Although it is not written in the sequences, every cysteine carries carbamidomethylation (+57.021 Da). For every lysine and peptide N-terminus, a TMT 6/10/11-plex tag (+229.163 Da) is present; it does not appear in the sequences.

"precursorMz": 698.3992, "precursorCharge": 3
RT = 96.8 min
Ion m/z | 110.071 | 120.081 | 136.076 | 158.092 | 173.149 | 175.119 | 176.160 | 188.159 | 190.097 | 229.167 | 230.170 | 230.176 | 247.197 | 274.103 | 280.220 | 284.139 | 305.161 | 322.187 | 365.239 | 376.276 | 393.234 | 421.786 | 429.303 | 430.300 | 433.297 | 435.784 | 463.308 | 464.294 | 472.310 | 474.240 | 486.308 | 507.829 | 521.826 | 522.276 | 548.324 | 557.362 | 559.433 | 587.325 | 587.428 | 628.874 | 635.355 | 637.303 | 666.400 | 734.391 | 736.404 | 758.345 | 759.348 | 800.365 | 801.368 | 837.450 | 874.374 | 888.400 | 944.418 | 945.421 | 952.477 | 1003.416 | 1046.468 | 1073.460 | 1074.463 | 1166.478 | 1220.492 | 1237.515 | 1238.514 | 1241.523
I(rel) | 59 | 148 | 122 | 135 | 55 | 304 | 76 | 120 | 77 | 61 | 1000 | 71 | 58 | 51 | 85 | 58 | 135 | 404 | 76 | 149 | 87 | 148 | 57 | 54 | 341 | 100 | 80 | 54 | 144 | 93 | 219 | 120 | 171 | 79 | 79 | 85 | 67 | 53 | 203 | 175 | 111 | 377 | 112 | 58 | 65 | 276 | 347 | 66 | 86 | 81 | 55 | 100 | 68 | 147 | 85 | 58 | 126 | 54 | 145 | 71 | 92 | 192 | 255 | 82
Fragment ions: [(230.17, "intact tag"), (376.28, "y1+"), (433.30, "y2+"), (435.78, "b3++"), (486.31, "b4++"), (521.83, "b5++"), (548.32, "y3+"), (559.43, "a1+"), (587.43, "b1+"), (628.87, "b7++"), (635.36, "y4+"), (736.40, "y5+"), (837.45, "y6+"), (952.48, "y7+")]
Interpretation: KPWTAVDTTSDGK - 99%
Modified residues: only the fixed ones; Formula: C85[13C]12H156N19[15N]3O28; Theoretical neutral mass: 2092.1773 Da; Cleavages seen: 11 of 12; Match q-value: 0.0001; Residues the ladder does not order: P2-W3
Probable second peptide in the scan: YEDYSGEFR, 2+, precursor 697.82. Ions: y1+ 175.12, y2+ 322.19, b2+ 522.28, b3+ 637.30, y6+ 758.35, b4+ 800.37, b6+ 944.42, b7+ 1073.46

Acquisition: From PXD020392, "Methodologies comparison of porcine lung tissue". The biological material was derived from Sus scrofa domesticus. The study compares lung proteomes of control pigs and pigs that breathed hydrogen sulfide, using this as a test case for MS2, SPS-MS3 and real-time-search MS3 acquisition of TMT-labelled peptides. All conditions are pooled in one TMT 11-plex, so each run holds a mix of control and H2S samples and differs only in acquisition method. Sample conditions: material: lung tissue; tmt mix: control and hydrogen sulfide inhalation lung samples; fraction: fraction 4. Proteins were cut into peptides with trypsin. MS/MS on Orbitrap Fusion Lumos, fragmentation by HCD.